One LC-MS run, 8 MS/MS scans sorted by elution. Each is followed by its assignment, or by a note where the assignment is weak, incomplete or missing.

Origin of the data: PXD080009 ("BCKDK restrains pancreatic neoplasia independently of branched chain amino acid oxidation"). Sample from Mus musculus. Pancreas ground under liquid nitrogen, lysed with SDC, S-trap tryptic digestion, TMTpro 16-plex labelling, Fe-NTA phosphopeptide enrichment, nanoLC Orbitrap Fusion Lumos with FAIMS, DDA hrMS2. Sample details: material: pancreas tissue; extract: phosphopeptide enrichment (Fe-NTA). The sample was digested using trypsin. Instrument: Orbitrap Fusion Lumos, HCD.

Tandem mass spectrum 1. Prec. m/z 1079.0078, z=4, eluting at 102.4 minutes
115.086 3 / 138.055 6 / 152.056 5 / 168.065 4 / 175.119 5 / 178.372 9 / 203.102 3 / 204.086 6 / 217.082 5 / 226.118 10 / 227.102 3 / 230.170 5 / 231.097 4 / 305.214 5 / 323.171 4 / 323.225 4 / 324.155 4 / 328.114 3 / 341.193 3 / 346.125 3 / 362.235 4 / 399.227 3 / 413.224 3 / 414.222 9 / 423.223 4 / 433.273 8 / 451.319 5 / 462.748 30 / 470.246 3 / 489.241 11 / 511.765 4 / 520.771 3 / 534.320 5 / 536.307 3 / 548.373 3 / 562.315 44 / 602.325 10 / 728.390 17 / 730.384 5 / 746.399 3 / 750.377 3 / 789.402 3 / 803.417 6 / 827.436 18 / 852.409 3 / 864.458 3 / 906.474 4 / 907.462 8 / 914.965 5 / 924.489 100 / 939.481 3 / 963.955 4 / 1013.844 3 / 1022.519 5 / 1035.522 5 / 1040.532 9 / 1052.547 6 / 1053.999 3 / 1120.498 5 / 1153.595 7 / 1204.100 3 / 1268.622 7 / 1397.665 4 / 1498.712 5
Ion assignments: 175.119 [y1 +R] | 489.241 [y4 +GQE] | 602.325 [y5 +L] | 730.384 [y6 +Q] | 827.436 [y7 +P] | 414.222 [y7++] | 924.489 [y8 +P] | 462.748 [y8++] | 1052.547 [y9 +Q] | 1153.595 [y10 +T] | 1268.622 [y11 +D] | 1397.665 [y12 +E] | 1498.712 [y13 +T] | 362.235 [b1 +[TMTpro]-G] | 433.273 [b2 +A] | 562.315 [b3 +E] | 852.409 [b14++] | 906.474 [y8-H2O] | 907.462 [y8-NH3] | 1035.522 [y9-NH3] | 728.390 [b5-H3PO4] | 939.481 [b8-H3PO4] | 1040.532 [b9-H3PO4] | 1120.498 [b9-H2O] | 803.417 [b14-H3PO4++] | 963.955 [b17-H3PO4++] | 534.320 [a3] | 203.102 [TE-CO internal] | 217.082 [DT internal] | 226.118 [PQ internal] | 227.102 [EP internal] | 231.097 [TE internal] | 323.171 [PQP internal] | 324.155 [PPE internal] | 328.114 [TED-H2O internal] | 341.193 [PSR internal] | 346.125 [TED internal] | 423.223 [PPEV internal] | 536.307 [PPEVI internal] | 305.214 [intact tag]
ID: [TMTpro]-GAEPS[Phospho]PGGTPQPSRPGS[Phospho]PTGPPEVITEDTQPPQLGQER (probable)
Precursor mass error: +0.2 ppm; From protein: B-cell CLL/lymphoma 7 protein family member C (Bcl7c, O08664)

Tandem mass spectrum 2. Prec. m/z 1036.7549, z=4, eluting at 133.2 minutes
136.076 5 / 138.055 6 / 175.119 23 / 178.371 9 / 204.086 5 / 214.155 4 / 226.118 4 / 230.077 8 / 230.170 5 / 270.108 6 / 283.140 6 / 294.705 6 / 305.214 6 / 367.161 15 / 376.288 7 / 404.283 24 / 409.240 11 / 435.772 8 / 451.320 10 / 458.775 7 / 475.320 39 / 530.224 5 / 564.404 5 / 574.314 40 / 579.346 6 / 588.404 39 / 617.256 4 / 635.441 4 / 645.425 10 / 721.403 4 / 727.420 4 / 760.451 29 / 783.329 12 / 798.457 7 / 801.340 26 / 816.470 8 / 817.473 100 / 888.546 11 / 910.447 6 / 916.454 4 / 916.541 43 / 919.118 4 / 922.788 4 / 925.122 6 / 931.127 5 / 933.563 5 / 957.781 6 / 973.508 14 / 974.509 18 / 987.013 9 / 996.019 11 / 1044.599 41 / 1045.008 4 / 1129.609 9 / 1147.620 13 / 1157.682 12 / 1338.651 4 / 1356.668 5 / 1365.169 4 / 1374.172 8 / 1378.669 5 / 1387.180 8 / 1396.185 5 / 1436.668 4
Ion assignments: 175.119 [y1 +R] | 1147.620 [y10] | 574.314 [y10++] | 1045.008 [y19++] | 404.283 [b1 +[TMTpro]-V] | 475.320 [b2 +A] | 588.404 [b3 +L] | 645.425 [b4 +G] | 760.451 [b5 +D] | 817.473 [b6 +G] | 916.541 [b7 +V] | 1044.599 [b8 +Q] | 1157.682 [b9 +L] | 409.240 [y6-H2O++] | 1129.609 [y10-H2O] | 996.019 [y19-H3PO4++] | 376.288 [a1] | 888.546 [a7] | 230.077 [GDG internal] | 270.108 [PGD internal] | 367.161 [PPGD internal] | 530.224 [PPGDY internal] | 617.256 [PPGDYS internal] | 136.076 [imm. Y] | 305.214 [intact tag]
ID: [TMTpro]-VALGDGVQLPPGDYSTT[Phospho]PGGTLFSTT[Phospho]PGGTRIIYDR (unlikely) / [TMTpro]-VALGDGVQLPPGDYSTT[Phospho]PGGTLFS[Phospho]TTPGGTRIIYDR (unlikely) / [TMTpro]-VALGDGVQLPPGDYS[Phospho]TTPGGTLFSTT[Phospho]PGGTRIIYDR (unlikely) / [TMTpro]-VALGDGVQLPPGDYSTT[Phospho]PGGT[Phospho]LFSTTPGGTRIIYDR (unlikely)

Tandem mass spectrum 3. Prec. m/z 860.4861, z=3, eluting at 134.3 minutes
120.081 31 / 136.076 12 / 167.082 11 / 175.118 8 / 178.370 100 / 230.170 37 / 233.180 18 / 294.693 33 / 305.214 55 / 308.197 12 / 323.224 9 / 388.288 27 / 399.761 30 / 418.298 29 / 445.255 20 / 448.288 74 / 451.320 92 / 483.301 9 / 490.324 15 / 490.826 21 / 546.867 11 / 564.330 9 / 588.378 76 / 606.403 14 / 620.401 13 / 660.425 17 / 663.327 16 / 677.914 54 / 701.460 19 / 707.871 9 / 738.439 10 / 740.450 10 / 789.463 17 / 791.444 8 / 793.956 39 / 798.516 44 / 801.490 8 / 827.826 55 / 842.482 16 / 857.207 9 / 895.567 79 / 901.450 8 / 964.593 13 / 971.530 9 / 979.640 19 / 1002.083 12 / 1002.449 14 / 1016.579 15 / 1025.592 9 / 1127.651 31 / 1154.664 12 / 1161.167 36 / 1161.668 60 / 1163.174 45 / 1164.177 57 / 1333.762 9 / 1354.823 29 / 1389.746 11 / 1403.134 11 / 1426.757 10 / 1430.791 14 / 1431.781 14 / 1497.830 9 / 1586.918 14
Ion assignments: 451.320 [y1 +K[TMTpro]] | 588.378 [y2 +H] | 294.693 [y2++] | 701.460 [y3 +L] | 798.516 [y4 +P] | 399.761 [y4++] | 895.567 [y5 +P] | 448.288 [y5++] | 418.298 [b1 +[TMTpro]-L] | 979.640 [b3 +K[TMTpro]E] | 490.324 [b3++] | 546.867 [b4++ +L] | 620.401 [b5++ +F] | 1354.823 [b6 +D] | 677.914 [b6++] | 964.593 [y6-H3PO4] | 1127.651 [y7-H3PO4] | 564.330 [y7-H3PO4++] | 1389.746 [y9-H3PO4] | 1586.918 [b8-H3PO4] | 793.956 [b8-H3PO4++] | 842.482 [b9-H3PO4++] | 827.826 [p-H3PO4+++] | 308.197 [PPL internal] | 445.255 [PPLH internal] | 120.081 [imm. F] | 136.076 [imm. Y] | 305.214 [intact tag]
ID: [TMTpro]-LK[TMTpro]ELFDYS[Phospho]PPLHK[TMTpro] (confident)
Precursor mass error: -0.7 ppm; From protein: Bcl-2-associated transcription factor 1 (Bclaf1, Q8K019)

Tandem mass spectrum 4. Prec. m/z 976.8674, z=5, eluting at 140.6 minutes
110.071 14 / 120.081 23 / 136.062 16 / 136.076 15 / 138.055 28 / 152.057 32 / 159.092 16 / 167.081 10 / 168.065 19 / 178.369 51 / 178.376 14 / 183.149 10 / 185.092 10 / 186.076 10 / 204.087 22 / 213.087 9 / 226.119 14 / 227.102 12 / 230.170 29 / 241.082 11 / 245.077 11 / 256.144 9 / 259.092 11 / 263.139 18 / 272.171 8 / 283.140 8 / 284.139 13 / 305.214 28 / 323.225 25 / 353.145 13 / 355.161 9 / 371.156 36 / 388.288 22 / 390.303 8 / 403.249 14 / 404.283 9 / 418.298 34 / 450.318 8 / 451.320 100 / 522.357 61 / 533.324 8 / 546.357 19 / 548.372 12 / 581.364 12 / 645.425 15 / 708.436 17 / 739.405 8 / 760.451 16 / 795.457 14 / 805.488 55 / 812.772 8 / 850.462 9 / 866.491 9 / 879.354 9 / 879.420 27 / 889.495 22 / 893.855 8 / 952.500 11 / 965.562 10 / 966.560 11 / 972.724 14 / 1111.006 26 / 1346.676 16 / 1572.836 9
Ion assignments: 451.320 [y1 +K[TMTpro]] | 522.357 [y2 +A] | 708.436 [y3 +W] | 805.488 [y4 +P] | 403.249 [y4++] | 418.298 [b1 +[TMTpro]-I] | 546.357 [b2 +Q] | 645.425 [b3 +V] | 760.451 [b4 +D] | 889.495 [b5 +E] | 1346.676 [b10] | 1572.836 [b12 +LL] | 390.303 [a1] | 355.161 [PQE internal] | 371.156 [PSAD internal] | 110.071 [imm. H] | 159.092 [imm. W] | 305.214 [intact tag]
ID: [TMTpro]-IQVDESPSADLLGSPEPLATQQPQEEEEHC[Carbamidomethyl]AS[Phospho]SMPWAK[TMTpro] (unlikely) / [TMTpro]-IQVDESPSADLLGSPEPLATQQPQEEEEHC[Carbamidomethyl]ASS[Phospho]MPWAK[TMTpro] (unlikely) / [TMTpro]-IQVDESPSADLLGS[Phospho]PEPLATQQPQEEEEHC[Carbamidomethyl]ASSMPWAK[TMTpro] (unlikely)
From protein: Mitochondrial antiviral-signaling protein (Mavs, Q8VCF0)

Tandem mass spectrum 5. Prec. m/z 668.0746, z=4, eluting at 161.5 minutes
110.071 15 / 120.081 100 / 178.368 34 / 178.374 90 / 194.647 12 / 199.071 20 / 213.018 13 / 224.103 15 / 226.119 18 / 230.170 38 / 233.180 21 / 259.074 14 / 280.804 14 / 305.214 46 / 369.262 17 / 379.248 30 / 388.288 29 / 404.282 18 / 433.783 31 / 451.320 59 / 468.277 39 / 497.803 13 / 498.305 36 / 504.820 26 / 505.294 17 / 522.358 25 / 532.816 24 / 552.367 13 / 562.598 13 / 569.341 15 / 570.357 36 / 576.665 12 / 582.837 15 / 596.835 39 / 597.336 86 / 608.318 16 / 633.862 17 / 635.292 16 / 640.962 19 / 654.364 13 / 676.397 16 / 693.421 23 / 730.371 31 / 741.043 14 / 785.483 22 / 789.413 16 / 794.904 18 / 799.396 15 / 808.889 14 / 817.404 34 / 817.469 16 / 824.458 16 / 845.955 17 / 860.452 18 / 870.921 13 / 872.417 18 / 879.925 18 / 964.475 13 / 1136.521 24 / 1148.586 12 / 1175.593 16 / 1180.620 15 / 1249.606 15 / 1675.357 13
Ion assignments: 451.320 [y1 +K[TMTpro]] | 522.358 [y2 +A] | 693.421 [y4 +GN] | 824.458 [y5 +M] | 468.277 [b1 +[TMTpro]-Y] | 730.371 [b3 +FD] | 817.404 [b4 +S] | 964.475 [b5 +F] | 1136.521 [b7 +GD] | 1249.606 [b8 +L] | 676.397 [y4-NH3] | 597.336 [b2-H2O] | 799.396 [b4-H2O] | 789.413 [a4] | 120.081 [imm. F] | 305.214 [intact tag]
ID: [TMTpro]-YFDSFGDLSSAS[Phospho]AIMGNAK[TMTpro] (possible) / [TMTpro]-YFDSFGDLSS[Phospho]ASAIMGNAK[TMTpro] (unlikely) / [TMTpro]-YFDSFGDLS[Phospho]SASAIMGNAK[TMTpro] (unlikely)

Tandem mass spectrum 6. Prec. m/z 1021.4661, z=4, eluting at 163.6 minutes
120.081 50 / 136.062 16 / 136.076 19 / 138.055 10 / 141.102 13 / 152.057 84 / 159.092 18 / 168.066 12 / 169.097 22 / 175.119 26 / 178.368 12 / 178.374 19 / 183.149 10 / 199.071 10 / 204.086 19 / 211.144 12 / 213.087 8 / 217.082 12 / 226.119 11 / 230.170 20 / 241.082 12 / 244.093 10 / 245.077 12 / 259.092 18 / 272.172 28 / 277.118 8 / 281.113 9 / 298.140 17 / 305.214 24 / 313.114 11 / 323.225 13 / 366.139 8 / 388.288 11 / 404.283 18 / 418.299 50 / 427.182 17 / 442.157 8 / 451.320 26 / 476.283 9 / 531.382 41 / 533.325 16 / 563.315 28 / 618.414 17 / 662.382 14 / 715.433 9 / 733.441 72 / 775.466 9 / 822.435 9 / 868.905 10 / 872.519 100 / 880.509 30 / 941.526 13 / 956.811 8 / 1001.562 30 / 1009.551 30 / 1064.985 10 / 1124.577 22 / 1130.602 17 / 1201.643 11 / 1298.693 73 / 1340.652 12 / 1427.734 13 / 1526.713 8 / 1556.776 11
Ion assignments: 175.119 [y1 +R] | 476.283 [y4 +SIT] | 563.315 [y5 +S] | 662.382 [y6 +V] | 775.466 [y7 +L] | 872.519 [y8 +P] | 1001.562 [y9 +E] | 1130.602 [y10 +E] | 1201.643 [y11 +A] | 1298.693 [y12 +P] | 1427.734 [y13 +E] | 1556.776 [y14 +E] | 418.299 [b1 +[TMTpro]-L] | 531.382 [b2 +I] | 618.414 [b3 +S] | 733.441 [b4 +D] | 880.509 [b5 +F] | 1009.551 [b6 +E] | 1124.577 [b7 +D] | 1340.652 [b9 +TD] | 1526.713 [b11 +GE] | 715.433 [b4-H2O] | 141.102 [PA-CO internal] | 169.097 [PA internal] | 183.149 [PL-CO internal] | 199.071 [DT-H2O internal] | 211.144 [PL internal] | 217.082 [DT internal] | 241.082 [EE-H2O internal] | 244.093 [NE internal] | 245.077 [ED internal] | 259.092 [EE internal] | 277.118 [FE internal] | 298.140 [EPA internal] | 427.182 [EEPA internal] | 120.081 [imm. F] | 136.076 [imm. Y] | 305.214 [intact tag]
ID: [TMTpro]-LISDFEDTDGEGGAYT[Phospho]DNELEEPAEEPLVSSITR (likely) / [TMTpro]-LISDFEDTDGEGGAY[Phospho]TDNELEEPAEEPLVSSITR (unlikely)
From protein: Tight junction protein 2 (Tjp2, Q9Z0U1)

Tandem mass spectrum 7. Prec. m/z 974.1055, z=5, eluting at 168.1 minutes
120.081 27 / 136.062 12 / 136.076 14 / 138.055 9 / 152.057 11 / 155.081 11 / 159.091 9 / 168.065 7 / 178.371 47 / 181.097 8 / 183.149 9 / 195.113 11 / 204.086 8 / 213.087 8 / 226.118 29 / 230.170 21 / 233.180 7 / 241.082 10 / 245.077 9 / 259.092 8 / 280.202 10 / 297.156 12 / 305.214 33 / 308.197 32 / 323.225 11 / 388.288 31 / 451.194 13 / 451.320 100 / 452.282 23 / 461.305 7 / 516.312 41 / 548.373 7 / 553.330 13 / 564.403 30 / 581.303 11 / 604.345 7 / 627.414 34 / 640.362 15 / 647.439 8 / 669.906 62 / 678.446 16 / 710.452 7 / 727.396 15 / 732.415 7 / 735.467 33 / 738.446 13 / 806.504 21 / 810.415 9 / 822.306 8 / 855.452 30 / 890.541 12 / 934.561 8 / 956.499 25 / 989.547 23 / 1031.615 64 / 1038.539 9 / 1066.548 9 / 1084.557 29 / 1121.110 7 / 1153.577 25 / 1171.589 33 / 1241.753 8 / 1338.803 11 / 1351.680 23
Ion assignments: 451.320 [y1 +K[TMTpro]] | 564.403 [y2 +L] | 678.446 [y3 +N] | 735.467 [y4 +G] | 806.504 [y5 +A] | 934.561 [y7 +GA] | 1031.615 [y8 +P] | 516.312 [y8++] | 1241.753 [y10 +PL] | 1338.803 [y11 +P] | 669.906 [y11++] | 452.282 [b1 +[TMTpro]-F] | 553.330 [b2 +T] | 640.362 [b3 +S] | 727.396 [b4 +S] | 855.452 [b5 +Q] | 956.499 [b6 +T] | 1084.557 [b7 +Q] | 1171.589 [b8 +S] | 1038.539 [b13++] | 1066.548 [b7-H2O] | 1153.577 [b8-H2O] | 1351.680 [b10-H3PO4] | 989.547 [b13-H3PO4++] | 155.081 [PG internal] | 195.113 [PP internal] | 226.118 [PGA internal] | 297.156 [PGAA internal] | 308.197 [PPL internal] | 627.414 [PPK[TMTpro] internal] | 120.081 [imm. F] | 305.214 [intact tag]
ID: [TMTpro]-FTSSQTQSPT[Phospho]PPK[TMTpro]PPS[Phospho]PSFELGLSNFPPLPGAAGNLK[TMTpro] (possible) / [TMTpro]-FTSSQTQSPT[Phospho]PPK[TMTpro]PPSPS[Phospho]FELGLSNFPPLPGAAGNLK[TMTpro] (unlikely) / [TMTpro]-FTSSQTQSPT[Phospho]PPK[TMTpro]PPSPSFELGLS[Phospho]NFPPLPGAAGNLK[TMTpro] (unlikely)
From protein: La-related protein 4B (Larp4b, Q6A0A2)

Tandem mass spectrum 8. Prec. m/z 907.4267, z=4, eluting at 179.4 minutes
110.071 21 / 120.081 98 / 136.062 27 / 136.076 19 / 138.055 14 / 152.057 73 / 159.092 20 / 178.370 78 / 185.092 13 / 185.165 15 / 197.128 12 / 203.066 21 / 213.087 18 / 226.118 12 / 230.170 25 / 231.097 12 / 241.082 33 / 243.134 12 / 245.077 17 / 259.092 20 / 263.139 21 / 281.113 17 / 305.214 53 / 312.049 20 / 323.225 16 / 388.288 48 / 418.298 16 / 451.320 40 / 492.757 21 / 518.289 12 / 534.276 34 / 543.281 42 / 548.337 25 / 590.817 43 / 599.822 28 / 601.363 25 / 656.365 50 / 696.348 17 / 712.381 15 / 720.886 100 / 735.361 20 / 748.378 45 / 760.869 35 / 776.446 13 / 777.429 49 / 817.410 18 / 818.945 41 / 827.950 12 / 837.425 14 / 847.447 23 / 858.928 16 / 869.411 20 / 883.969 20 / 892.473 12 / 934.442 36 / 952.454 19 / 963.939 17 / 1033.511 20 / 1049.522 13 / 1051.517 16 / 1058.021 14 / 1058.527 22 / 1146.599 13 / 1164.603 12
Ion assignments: 748.378 [b5] | 847.447 [b6 +V] | 492.757 [b7++ +H] | 543.281 [b8++ +T] | 599.822 [b9++ +L] | 656.365 [b10++ +L] | 720.886 [b11++ +E] | 777.429 [b12++ +I] | 827.950 [b13++ +T] | 892.473 [b14++ +E] | 203.066 [y2-H3PO4] | 837.425 [y5-H3PO4] | 952.454 [y6-H3PO4] | 1051.517 [y7-H3PO4] | 1164.603 [y8-H3PO4] | 518.289 [b3-H2O] | 534.276 [b8-H2O++] | 590.817 [b9-H2O++] | 818.945 [b13-H2O++] | 110.071 [imm. H] | 305.214 [intact tag]
ID: [TMTpro]-GSSPDVHTLLEITEES[Phospho]DAVLVDK[TMTpro]SDS[Phospho]D (probable) / [TMTpro]-GSSPDVHTLLEITEES[Phospho]DAVLVDK[TMTpro]S[Phospho]DSD (unlikely) / [TMTpro]-GSSPDVHTLLEIT[Phospho]EESDAVLVDK[TMTpro]SDS[Phospho]D (unlikely)
Precursor mass error: -1.2 ppm; From protein: Caveolae-associated protein 1 (Cavin1, O54724)